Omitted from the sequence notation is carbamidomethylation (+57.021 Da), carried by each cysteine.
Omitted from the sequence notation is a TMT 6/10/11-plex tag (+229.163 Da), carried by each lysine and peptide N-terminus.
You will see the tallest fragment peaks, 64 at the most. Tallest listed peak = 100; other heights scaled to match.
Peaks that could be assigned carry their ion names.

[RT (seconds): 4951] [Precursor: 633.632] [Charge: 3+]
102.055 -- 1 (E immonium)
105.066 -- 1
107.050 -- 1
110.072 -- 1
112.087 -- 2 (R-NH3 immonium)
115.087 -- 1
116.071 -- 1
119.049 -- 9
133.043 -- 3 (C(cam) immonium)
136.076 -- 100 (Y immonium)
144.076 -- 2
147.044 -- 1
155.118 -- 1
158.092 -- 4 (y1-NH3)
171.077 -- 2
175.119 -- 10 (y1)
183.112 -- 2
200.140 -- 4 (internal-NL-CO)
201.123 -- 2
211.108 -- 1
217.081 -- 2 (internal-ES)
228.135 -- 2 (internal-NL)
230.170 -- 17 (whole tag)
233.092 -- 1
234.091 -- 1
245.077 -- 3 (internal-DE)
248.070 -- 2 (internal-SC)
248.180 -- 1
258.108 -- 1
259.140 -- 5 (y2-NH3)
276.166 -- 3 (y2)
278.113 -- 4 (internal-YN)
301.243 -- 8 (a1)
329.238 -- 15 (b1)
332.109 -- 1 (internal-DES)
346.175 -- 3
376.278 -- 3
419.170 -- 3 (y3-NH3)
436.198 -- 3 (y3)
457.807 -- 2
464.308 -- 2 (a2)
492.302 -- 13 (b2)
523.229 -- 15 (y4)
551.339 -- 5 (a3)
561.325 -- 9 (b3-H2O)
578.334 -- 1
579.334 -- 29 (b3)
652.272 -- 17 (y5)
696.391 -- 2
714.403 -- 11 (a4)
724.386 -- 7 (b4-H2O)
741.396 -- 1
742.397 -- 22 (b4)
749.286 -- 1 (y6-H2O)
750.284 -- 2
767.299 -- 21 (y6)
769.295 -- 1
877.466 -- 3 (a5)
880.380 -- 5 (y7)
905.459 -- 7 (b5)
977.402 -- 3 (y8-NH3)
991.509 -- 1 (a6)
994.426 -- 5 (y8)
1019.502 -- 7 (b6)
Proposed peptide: VYSYYNLDESCTR, probability 99%
Chemical formula: C80[13C]4H124N19[15N]O28S
Explained intensity: 89%
Bonds covered: 12 of 12
Protein: Complement C3 (C3, A0A8C0NYP3)
Location: 1529-1541
Organism: Canis lupus
Neutral mass: 1897.874 Da
Order not fixed by the main ion series: none

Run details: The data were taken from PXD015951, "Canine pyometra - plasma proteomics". Material from Canis lupus familiaris was analysed. Plasma proteome profiles of dogs with pyometra, a uterine inflammatory disease from secondary bacterial infection, were compared with clinically healthy dogs. Six healthy and six affected bitches were analysed with TMT sixplex labelling, with a pooled internal standard in each set. Conditions of this sample: material: blood plasma. The digesting enzyme was trypsin. Spectra from Q Exactive Plus.